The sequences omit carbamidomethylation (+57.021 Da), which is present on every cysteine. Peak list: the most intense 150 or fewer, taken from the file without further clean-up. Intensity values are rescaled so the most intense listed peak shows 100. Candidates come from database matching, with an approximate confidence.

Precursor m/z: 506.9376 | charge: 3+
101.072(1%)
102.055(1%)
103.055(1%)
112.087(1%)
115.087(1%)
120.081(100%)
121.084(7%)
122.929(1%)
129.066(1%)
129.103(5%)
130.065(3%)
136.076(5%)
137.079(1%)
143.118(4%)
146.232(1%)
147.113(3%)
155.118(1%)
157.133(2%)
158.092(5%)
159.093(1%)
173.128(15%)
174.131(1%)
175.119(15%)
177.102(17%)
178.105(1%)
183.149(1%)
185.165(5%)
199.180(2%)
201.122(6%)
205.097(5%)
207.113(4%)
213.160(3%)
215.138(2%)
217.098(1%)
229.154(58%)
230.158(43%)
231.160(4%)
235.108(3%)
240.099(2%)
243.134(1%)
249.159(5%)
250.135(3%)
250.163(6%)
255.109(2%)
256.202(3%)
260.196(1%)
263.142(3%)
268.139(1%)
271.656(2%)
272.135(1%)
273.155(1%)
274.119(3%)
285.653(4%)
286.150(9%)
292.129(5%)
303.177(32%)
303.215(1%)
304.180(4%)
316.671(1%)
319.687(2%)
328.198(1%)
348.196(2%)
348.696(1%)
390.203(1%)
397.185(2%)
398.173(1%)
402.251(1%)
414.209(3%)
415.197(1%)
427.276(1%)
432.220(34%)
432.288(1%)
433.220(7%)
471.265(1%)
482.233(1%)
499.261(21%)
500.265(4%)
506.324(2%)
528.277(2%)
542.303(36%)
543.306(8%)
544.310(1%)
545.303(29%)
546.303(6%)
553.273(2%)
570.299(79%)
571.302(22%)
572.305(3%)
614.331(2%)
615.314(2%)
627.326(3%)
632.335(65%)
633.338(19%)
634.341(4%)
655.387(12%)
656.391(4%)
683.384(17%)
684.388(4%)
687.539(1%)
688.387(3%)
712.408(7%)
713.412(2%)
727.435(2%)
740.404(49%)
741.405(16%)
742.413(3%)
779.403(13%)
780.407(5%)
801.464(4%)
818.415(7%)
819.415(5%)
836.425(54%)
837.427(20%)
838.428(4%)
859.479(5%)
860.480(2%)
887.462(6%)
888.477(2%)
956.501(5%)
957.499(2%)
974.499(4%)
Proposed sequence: DRLNALGFSLEQR (almost certain)
PTMs: none; Chemical formula: C65H107N21O21; Calculated monoisotopic mass: 1517.7950 Da; Intensity explained: 80%; Bonds covered: 10 of 12; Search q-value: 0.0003; Taxon: Mus musculus; Precursor neutral mass: 1517.791 Da
Matched peaks: 175.119 (y1), 303.177 (y2), 432.220 (y3), 545.303 (y4), 273.155 (y4^2), 632.335 (y5), 316.671 (y5^2), 779.403 (y6), 390.203 (y6^2), 836.425 (y7), 272.135 (b2), 499.261 (b4), 250.135 (b4^2), 570.299 (b5), 285.653 (b5^2), 683.384 (b6), 740.404 (b7), 974.499 (b9), 158.092 (y1-NH3), 286.150 (y2-NH3), 414.209 (y3-H2O), 415.197 (y3-NH3), 528.277 (y4-NH3), 614.331 (y5-H2O), 615.314 (y5-NH3), 818.415 (y7-H2O), 255.109 (b2-NH3), 482.233 (b4-NH3), 553.273 (b5-NH3), 956.501 (b9-H2O), 471.265 (a4), 542.303 (a5), 655.387 (a6), 712.408 (a7), 173.128 (int. SL-CO), 177.102 (int. GF-CO), 201.122 (int. SL), 205.097 (int. GF), 207.113 (int. FS-CO), 215.138 (int. LE-CO), 217.098 (int. FS-H2O), 235.108 (int. FS), 243.134 (int. LE), 274.119 (int. GFS-H2O), 292.129 (int. GFS), 101.072 (immonium Q), 102.055 (immonium E), 112.087 (immonium R-NH3), 120.081 (immonium F), 121.084 (immonium F M+1), 159.093 (y1-NH3 M+1), 174.131 (int. SL-CO M+1), 178.105 (int. GF-CO M+1), 304.180 (y2 M+1), 433.220 (y3 M+1), 500.265 (b4 M+1), 543.306 (a5 M+1), 544.310 (a5 M+2), 546.303 (y4 M+1), 571.302 (b5 M+1), 572.305 (b5 M+2), 633.338 (y5 M+1), 634.341 (y5 M+2), 656.391 (a6 M+1), 684.388 (b6 M+1), 713.412 (a7 M+1), 741.405 (b7 M+1), 742.413 (b7 M+2), 780.407 (y6 M+1), 819.415 (y7-H2O M+1), 837.427 (y7 M+1), 838.428 (y7 M+2), 957.499 (b9-H2O M+1)

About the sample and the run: Sample from Mus musculus. The study examines how the lncRNA EPR induces Mettl7a1 in mouse mammary gland cells and what METTL7A1 does in the cytoplasm. Mass spectrometry identified proteins co-purifying with FLAG-tagged METTL7A1 in NMuMG cells compared with mock cells, pointing to translation initiation factors and RNA-binding proteins. Enzyme: trypsin. Analysis was carried out on Q Exactive.